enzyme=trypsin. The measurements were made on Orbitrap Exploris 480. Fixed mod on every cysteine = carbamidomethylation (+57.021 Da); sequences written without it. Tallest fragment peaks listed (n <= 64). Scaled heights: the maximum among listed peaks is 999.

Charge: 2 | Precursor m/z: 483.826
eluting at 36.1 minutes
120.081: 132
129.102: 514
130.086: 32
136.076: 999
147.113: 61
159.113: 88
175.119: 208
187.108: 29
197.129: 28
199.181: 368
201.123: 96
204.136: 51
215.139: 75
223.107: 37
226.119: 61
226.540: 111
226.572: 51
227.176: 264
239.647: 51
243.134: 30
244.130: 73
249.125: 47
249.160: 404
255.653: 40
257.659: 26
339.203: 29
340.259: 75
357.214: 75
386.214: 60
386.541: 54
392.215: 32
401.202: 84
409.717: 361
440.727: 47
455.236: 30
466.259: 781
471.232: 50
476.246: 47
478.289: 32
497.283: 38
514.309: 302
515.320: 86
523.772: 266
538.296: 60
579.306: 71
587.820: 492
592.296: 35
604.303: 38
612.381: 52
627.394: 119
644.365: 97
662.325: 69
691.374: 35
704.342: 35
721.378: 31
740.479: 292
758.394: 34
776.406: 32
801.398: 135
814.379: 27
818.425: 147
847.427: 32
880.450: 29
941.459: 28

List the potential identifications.
LILIPNRK
Certainty: 95%
Runners-up: none found

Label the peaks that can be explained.
129.10 (y1-H2O+), 130.09 (y1-NH3+), 147.11 (y1+), 199.18 (a2+), 227.18 (b2+), 257.66 (y4++), 340.26 (b3+), 497.28 (y4-NH3+), 514.31 (y4+), 627.39 (y5+), 740.48 (y6+)

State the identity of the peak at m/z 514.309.
The m/z 514.309 peak is y4+, meaning the last 4 residues (PNRK), charge 1+.

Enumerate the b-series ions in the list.
b2 and b3.

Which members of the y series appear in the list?
y1, y4, y5 and y6.

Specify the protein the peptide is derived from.
Small-conductance mechanosensitive channel (Ferpe_1522, H9UDJ7), residues 140 to 147.